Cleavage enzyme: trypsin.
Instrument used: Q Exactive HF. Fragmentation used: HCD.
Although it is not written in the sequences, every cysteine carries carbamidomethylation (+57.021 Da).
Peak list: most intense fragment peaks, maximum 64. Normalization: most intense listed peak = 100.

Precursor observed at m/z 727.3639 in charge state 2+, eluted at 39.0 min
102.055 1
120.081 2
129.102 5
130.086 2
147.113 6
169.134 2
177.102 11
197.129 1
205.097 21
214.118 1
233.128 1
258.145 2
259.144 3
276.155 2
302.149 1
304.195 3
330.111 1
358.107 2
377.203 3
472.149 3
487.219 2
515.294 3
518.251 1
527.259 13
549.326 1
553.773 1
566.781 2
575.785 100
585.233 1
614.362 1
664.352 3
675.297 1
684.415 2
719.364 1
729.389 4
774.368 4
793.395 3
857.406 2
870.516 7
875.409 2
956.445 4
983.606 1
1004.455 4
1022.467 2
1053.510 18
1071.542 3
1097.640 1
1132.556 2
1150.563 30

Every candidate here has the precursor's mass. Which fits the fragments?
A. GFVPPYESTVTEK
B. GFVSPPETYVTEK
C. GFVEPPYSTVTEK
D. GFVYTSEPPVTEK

A, which is GFVPPYESTVTEK. The b and y ions that match come to 10 for A, 6 for B, 7 for C and 6 for D.

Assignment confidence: very high
What each peak is: y1 = 147.113; y2 = 276.155; y3 = 377.203; y6 = 664.352; y7 = 793.395; y9 = 1053.510; y9^2+ = 527.259; y10 = 1150.563; y10^2+ = 575.785; b2 = 205.097; y1-H2O = 129.102; y1-NH3 = 130.086; y2-H2O = 258.145; y9-H2O^2+ = 518.251; y10-H2O = 1132.556; y10-H2O^2+ = 566.781; a2 = 177.102; int(VP-CO) = 169.134; int(VP) = 197.129; int(PPYE) = 487.219; int(PPYEST) = 675.297; immonium E = 102.055; immonium F = 120.081
Likely also present: AGVGVDNIDVPAATR (2+), giving y5 = 515.294; y6 = 614.362; y7 = 729.389; y10 = 1071.542